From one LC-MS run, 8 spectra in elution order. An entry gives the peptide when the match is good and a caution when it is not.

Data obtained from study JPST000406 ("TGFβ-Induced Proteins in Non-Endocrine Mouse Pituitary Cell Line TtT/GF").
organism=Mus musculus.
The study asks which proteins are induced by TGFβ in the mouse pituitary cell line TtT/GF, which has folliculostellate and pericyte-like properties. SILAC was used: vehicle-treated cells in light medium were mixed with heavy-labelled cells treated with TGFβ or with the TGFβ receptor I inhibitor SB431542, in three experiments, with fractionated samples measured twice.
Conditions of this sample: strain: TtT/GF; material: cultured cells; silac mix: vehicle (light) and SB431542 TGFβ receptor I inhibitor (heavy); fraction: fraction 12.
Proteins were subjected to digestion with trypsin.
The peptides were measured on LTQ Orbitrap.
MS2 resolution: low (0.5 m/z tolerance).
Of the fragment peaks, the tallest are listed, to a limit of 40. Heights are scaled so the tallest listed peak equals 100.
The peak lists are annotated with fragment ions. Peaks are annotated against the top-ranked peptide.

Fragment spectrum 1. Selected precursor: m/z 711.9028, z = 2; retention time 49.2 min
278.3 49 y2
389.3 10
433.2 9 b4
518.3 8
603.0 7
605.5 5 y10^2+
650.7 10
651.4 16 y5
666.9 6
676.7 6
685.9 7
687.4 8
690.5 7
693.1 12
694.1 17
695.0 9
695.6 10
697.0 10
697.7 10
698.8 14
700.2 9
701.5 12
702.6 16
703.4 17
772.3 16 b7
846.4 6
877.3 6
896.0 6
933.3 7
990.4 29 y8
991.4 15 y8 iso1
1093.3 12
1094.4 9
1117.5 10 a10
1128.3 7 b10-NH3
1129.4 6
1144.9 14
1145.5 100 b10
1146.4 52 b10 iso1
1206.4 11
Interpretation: VNGR[Label:13C(6)]PLEMIEPR[Label:13C(6)]
Confidence in the match: 0.55

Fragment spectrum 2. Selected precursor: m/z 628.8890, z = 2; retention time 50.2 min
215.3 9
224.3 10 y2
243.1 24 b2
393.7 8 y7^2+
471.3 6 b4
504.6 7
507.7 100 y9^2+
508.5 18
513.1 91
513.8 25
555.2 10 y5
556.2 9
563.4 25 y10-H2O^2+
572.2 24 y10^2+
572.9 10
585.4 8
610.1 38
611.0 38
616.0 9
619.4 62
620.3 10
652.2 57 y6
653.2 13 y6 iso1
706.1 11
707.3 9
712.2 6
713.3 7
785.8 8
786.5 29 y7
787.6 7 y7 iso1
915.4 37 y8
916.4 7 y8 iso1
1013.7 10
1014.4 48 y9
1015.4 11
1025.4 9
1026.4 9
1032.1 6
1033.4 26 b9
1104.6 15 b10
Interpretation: IEVEK[Label:13C(6)]PFAIAK[Label:13C(6)]
Confidence in the match: 0.99
Calculated monoisotopic mass: 1255.7579 Da | Cleavages seen: 8 of 10 | From protein: Peptidyl-prolyl cis-trans isomerase B (Ppib, P24369) | Residues whose order the peaks leave open: F7-I9

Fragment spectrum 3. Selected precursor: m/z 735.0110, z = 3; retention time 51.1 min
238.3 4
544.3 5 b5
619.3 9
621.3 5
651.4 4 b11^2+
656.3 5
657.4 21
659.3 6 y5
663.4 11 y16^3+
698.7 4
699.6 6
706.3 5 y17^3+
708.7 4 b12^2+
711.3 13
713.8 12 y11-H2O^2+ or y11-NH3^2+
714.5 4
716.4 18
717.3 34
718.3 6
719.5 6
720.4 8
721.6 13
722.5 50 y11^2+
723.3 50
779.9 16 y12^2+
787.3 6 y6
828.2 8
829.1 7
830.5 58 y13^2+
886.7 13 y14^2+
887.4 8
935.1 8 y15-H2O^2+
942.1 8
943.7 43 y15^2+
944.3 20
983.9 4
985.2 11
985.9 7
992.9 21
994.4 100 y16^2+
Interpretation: SQTNLTDC[Carbamidomethyl]PFHDQPHLMR[Label:13C(6)]
Confidence in the match: 0.99
Calculated monoisotopic mass: 2202.0042 Da | Cleavages seen: 10 of 17 | From protein: Cystatin-C (Cst3, P21460) | Residues whose order the peaks leave open: C8-H11, P14-R18

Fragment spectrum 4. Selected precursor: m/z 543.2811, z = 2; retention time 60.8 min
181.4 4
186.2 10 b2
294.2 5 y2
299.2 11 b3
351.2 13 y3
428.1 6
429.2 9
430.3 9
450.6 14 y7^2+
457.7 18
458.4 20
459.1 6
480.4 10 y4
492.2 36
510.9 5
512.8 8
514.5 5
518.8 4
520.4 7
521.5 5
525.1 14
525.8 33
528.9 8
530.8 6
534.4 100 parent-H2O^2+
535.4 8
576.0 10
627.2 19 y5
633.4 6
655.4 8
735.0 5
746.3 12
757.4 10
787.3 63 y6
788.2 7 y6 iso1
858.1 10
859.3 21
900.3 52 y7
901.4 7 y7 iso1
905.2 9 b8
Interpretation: GQLC[Carbamidomethyl]FEGLR[Label:13C(6)]
Confidence in the match: 0.99
Calculated monoisotopic mass: 1084.5431 Da | Cleavages seen: 7 of 8 | From protein: Plectin (Plec, Q9QXS1) | Residues whose order the peaks leave open: G1-Q2

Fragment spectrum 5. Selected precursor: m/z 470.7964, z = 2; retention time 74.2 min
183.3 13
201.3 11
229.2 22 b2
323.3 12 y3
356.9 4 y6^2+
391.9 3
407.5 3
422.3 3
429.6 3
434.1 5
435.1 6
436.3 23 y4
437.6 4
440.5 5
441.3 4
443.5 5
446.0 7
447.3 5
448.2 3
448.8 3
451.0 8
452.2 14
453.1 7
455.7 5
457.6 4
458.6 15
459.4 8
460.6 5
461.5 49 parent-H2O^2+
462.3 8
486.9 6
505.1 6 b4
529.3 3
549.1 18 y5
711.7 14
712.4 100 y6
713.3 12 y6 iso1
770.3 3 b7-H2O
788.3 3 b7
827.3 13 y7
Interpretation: LDYILGLK[Label:13C(6)]
Confidence in the match: 0.99
Calculated monoisotopic mass: 939.5736 Da | Cleavages seen: 6 of 7 | From protein: Small ribosomal subunit protein uS4 (Rps9, Q6ZWN5) | Residues whose order the peaks leave open: G6-L7

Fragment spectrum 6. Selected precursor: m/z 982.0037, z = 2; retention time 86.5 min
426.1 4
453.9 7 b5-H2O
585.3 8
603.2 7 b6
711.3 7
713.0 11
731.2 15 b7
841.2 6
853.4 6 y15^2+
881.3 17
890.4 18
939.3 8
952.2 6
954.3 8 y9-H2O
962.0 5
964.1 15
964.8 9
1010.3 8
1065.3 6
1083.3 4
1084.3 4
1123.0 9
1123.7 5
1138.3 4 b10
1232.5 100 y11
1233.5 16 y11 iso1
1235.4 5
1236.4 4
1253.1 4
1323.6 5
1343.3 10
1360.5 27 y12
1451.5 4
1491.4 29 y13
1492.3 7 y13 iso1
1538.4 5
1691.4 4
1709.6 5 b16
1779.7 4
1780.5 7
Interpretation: DAATIMQPYFTSNGLVTK[Label:13C(6)]
Confidence in the match: 0.90
Calculated monoisotopic mass: 1961.9864 Da | Cleavages seen: 6 of 17 | From protein: Cytoplasmic dynein 1 heavy chain 1 (Dync1h1, Q9JHU4) | Residues whose order the peaks leave open: D1-A3, T4-I5, P8-F10, T11-V16, T17-K18

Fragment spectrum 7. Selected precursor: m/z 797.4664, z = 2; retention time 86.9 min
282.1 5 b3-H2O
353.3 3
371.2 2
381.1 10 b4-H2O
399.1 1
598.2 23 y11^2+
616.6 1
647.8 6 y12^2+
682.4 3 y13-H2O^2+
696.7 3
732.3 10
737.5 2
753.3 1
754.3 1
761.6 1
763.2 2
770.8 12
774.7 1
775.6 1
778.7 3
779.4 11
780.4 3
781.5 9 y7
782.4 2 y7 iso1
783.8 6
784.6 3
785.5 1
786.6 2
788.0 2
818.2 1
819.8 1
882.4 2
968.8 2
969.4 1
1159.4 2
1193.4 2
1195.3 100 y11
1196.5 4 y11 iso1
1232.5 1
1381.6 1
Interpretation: VLSVPESTPFTAVLK[Label:13C(6)]
Confidence in the match: 0.90
Calculated monoisotopic mass: 1592.9121 Da | Cleavages seen: 3 of 14 | From protein: Ubiquitin-fold modifier 1 (Ufm1, P61961) | Residues whose order the peaks leave open: V1-S3, P5-T8, P9-K15

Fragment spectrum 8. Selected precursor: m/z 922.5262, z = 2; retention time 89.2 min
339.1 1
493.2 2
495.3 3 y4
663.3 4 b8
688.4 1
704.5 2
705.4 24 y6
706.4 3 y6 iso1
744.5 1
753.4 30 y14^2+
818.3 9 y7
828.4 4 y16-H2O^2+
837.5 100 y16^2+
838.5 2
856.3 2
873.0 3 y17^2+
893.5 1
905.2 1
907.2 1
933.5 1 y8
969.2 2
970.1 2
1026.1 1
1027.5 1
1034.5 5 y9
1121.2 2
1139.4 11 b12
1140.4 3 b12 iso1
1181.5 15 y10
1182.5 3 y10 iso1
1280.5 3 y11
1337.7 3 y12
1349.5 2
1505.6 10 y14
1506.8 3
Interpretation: VAPAPAGVFTDIPISNIR[Label:13C(6)]
Confidence in the match: 0.99
Calculated monoisotopic mass: 1843.0299 Da | Cleavages seen: 11 of 17 | From protein: Dihydrolipoyllysine-residue acetyltransferase component of pyruvate dehydrogenase complex, mitochondrial (Dlat, Q8BMF4) | Residues whose order the peaks leave open: P3-A4, P5-A6, P13-I14, S15-R18